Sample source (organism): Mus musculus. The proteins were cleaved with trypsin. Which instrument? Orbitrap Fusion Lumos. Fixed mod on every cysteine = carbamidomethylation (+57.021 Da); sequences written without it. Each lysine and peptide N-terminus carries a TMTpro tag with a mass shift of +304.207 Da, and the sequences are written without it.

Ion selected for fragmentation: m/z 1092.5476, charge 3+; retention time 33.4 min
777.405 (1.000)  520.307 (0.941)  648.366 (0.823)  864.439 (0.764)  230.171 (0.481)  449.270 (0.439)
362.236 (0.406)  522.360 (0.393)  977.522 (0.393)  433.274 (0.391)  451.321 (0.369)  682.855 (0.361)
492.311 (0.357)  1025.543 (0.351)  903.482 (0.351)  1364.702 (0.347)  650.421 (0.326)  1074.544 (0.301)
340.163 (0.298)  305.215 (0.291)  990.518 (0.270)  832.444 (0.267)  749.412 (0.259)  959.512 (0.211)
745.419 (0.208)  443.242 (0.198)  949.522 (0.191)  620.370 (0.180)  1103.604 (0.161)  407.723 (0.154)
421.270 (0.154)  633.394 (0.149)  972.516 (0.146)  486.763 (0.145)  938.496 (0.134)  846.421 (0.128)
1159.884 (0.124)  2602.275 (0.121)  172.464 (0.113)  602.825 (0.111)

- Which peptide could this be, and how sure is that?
  QSPQSASLTFGEGTESPGGQSCQQAK
Confidence in the match: 0.99
Alternatives: none

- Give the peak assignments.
  520.307 [b2], 522.360 [y2], 433.274 [b1], 451.321 [y1], 682.855 [y10^2+], 492.311 [a2], 1025.543 [y6], 903.482 [b6], 1364.702 [y10], 650.421 [y3], 340.163 [int. PGGQ], 305.215 [intact tag], 990.518 [b7], 832.444 [b5], 745.419 [b4], 1103.604 [b8], 633.394 [y3-17], 972.516 [b7-18], 938.496 [y5]

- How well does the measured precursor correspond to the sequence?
  Computed m/z 1092.5413, giving +5.7 ppm error.

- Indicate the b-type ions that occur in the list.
  b1, b2, b4, b5, b6, b7 and b8.